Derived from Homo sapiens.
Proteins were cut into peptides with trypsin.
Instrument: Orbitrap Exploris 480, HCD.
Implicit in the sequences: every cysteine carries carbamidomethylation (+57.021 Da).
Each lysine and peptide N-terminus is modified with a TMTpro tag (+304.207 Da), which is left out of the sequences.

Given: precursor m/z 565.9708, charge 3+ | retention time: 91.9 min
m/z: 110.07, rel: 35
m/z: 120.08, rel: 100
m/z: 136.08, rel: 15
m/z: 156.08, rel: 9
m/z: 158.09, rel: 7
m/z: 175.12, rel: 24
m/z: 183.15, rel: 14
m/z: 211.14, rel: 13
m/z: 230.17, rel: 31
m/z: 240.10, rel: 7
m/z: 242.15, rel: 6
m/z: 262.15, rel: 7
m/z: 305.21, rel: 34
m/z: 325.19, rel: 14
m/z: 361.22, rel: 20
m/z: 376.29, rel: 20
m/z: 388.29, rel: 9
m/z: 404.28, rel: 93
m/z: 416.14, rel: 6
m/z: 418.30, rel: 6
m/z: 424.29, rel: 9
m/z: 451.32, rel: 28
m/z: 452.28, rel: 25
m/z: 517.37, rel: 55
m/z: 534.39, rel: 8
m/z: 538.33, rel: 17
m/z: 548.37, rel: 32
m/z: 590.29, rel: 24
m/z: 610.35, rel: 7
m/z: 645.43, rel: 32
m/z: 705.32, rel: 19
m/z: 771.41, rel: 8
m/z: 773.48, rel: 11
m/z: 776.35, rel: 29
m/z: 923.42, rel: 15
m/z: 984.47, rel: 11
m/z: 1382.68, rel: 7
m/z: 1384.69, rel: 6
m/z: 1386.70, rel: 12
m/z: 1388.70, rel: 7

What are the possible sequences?
VLQQFADNDVSR
How sure: confident, 99%
Competing matches: -

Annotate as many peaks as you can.
120.08  imm. F
158.09  y1-NH3
175.12  y1
242.15  int LQ
262.15  y2
305.21  tag ion
361.22  y3
376.29  a1
404.28  b1
416.14  int ADND
517.37  b2
590.29  y5
645.43  b3
705.32  y6
773.48  b4
776.35  y7
923.42  y8

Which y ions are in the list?
y1, y2, y3, y5, y6, y7 and y8.

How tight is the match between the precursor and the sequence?
The deviation from the calculated m/z of 565.9710 is -0.4 ppm.

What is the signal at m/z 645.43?
m/z 645.43 = b3; the first 3 residues (VLQ), charge 1+.

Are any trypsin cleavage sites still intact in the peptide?
It has none.